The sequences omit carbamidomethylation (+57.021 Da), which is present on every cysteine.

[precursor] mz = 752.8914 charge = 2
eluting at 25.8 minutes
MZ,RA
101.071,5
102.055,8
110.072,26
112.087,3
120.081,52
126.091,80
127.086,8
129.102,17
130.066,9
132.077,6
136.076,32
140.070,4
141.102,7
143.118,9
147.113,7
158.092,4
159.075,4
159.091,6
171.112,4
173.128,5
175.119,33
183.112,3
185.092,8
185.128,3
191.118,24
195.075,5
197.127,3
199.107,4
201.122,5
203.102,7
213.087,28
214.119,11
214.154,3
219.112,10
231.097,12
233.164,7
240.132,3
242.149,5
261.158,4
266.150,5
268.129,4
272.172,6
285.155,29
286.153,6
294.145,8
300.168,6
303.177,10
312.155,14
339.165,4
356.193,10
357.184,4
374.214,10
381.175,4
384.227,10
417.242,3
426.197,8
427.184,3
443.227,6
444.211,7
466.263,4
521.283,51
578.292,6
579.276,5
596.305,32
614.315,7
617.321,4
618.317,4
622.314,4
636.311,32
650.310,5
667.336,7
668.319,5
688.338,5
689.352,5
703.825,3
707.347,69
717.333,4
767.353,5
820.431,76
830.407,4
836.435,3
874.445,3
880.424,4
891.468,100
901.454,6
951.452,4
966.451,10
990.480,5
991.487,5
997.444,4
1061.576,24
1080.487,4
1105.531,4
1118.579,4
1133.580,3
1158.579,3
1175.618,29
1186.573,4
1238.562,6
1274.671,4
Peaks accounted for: y1 175.119, y2 303.177, y3 374.214, y4 521.283, y5 636.311, y6 707.347, y7 820.431, y8 891.468, y9 1061.576, y10 1175.618, b2 231.097, b4 444.211, b5 614.315, y1-NH3 158.092, y2-NH3 286.153, y8-NH3 874.445, b2-H2O 213.087, b3-H2O 312.155, b4-H2O 426.197, b4-NH3 427.184, b5-H2O 596.305, b6-H2O 667.336, b6-NH3 668.319, a1 102.055, a2 203.102, internal TV-CO 173.128, internal TV-H2O 183.112, internal AL 185.128, internal FA-CO 191.118, internal TV 201.122, internal VN 214.119, internal K[+42.0106]A-CO 214.154, internal FA 219.112, internal K[+42.0106]A 242.149, internal NK[+42.0106] 285.155, internal NK[+42.0106]A 356.193, internal VNK[+42.0106] 384.227, immonium Q 101.071, immonium R-NH3 112.087, immonium F 120.081, immonium K(ac)-NH3 126.091, immonium K(ac) 143.118
Rank 1: ETVNK[+42.0106]ALADFAQR 99%
Calculated monoisotopic mass: 1503.7682 Da
Mass error: +0.1 ppm
Matched intensity: 71%
Bonds covered: 11 of 12
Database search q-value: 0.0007
Organism: Streptomyces coelicolor
Measured neutral mass: 1503.768 Da

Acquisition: This one is from Streptomyces coelicolor. Mycelium from TSB with 50 mM glucose was lysed in urea buffer with deacetylase inhibitors, TCA-precipitated and trypsin-digested. Acetyl- or succinyl-lysine peptides were enriched with antibody beads and run by nanoLC-MS/MS, data-dependent top 20, on a Q Exactive Orbitrap. Sample details: strain: M145; material: mycelium cells; medium: TSB with 50 mM glucose; time: log phase, 2 days. Protein cleavage by trypsin. Mass spectrometer Q Exactive HF-X, fragmentation HCD.